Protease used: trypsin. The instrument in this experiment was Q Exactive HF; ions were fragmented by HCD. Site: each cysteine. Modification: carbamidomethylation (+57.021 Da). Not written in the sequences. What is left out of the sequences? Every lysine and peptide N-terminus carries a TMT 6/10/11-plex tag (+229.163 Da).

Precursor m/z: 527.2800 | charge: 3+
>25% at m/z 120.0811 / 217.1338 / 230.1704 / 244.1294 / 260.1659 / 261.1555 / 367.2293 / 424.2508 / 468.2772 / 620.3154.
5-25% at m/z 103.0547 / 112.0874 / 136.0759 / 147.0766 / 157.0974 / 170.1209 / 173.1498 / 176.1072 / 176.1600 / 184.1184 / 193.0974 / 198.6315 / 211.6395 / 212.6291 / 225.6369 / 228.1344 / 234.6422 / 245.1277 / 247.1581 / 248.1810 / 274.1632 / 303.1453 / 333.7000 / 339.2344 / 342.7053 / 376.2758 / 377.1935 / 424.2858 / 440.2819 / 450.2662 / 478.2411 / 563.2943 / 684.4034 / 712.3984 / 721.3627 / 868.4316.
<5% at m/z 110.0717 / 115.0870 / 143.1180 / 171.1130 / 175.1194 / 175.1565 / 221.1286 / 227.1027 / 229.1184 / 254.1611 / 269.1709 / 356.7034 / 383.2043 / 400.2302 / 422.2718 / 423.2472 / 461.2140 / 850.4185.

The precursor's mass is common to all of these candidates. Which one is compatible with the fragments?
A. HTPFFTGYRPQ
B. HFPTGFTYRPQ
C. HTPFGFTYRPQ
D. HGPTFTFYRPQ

(A)

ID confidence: 99%
Marked peaks: imm(H) = 110.0717; imm(R-NH3) = 112.0874; imm(F) = 120.0811; imm(Y) = 136.0759; y(1) = 147.0766; b(1)++ = 184.1184; internal PF-CO = 217.1338; b(2)-H2O++ = 225.6369; y(2)-NH3 = 227.1027; tag ion = 230.1704; b(2)++ = 234.6422; y(2) = 244.1294; internal PF = 245.1277; internal RP = 254.1611; b(3)-H2O++ = 274.1632; a(1) = 339.2344; b(4)++ = 356.7034; b(1) = 367.2293; internal GYR = 377.1935; y(3)-NH3 = 383.2043; y(3) = 400.2302; a(2) = 440.2819; b(2)-H2O = 450.2662; b(2) = 468.2772; internal TGYR = 478.2411; y(4) = 563.2943; y(5) = 620.3154; a(4) = 684.4034; b(4) = 712.3984; y(6) = 721.3627; y(7)-H2O = 850.4185; y(7) = 868.4316